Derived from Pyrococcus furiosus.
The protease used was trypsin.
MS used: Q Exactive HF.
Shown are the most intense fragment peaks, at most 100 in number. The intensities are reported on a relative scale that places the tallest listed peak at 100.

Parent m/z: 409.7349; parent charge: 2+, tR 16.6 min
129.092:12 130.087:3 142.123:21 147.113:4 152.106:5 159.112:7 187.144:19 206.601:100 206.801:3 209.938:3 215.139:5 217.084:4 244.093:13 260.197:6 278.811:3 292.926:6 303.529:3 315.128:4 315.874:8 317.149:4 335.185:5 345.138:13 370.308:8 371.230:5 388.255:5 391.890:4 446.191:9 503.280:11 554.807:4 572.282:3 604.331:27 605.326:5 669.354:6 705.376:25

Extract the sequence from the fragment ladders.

With m/z 409.7349 and charge 2+, the precursor has a neutral mass of 817.455 Da.

y ions, from the C-terminus, starting at water plus a proton (19.018):
y1 147.113: +128.095 = K
y2 260.197: +113.084 = L/I
y3 388.255: +128.058 = Q
y4 503.280: +115.025 = D
y5 604.331: +101.051 = T
y6 705.376: +101.045 = T
Step from the last y ion to MH+: 113.09 = L/I

Record: peptide LTTDQIK, matched; mass 817.455 Da, calculated. The mass differences alone cannot distinguish L from I.

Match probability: 0.99
Peak annotations:
y_1	147.11
y_2	260.20
y_3	388.26
y_4	503.28
y_5	604.33
y_6	705.38
b_2	215.14
y_1-NH3	130.09
y_3-NH3	371.23
a_2	187.14
TDQ internal	345.14
TTDQ internal	446.19